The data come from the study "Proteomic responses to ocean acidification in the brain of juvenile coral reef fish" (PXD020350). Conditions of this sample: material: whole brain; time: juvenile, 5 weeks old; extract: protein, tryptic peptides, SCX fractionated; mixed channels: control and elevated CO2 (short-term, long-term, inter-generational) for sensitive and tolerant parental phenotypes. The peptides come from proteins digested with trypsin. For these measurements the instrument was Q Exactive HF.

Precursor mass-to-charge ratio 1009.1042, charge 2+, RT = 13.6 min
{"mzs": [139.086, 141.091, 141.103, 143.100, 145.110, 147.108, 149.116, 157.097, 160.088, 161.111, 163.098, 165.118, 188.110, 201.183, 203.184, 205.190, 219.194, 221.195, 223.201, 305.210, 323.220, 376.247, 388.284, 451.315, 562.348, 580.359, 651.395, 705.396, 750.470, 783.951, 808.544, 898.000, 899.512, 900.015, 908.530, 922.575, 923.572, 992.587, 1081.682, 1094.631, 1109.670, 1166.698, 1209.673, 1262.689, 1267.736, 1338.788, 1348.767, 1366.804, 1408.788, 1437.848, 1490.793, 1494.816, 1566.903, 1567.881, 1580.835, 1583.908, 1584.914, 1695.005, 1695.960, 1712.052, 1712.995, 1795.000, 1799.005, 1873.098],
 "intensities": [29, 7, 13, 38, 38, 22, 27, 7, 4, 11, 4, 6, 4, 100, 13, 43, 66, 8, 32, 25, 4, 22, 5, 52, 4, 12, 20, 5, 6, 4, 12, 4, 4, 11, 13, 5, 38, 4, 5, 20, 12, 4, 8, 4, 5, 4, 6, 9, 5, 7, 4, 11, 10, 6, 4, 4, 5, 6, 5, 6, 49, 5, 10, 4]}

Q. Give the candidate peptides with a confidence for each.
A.
#1 [iTRAQ8plex]-AK[iTRAQ8plex]DSVGTVAEK[iTRAQ8plex] 99%

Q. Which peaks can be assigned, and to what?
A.
451.32 → y1
580.36 → y2
651.40 → y3
750.47 → y4
908.53 → y6
1094.63 → y8
1209.67 → y9
376.25 → b1
808.54 → b2
923.57 → b3
1109.67 → b5
1166.70 → b6
1267.74 → b7
1366.80 → b8
1437.85 → b9
1566.90 → b10
783.95 → b10++
562.35 → y2-H2O
992.59 → b4-H2O
1081.68 → a5
305.21 → cleaved tag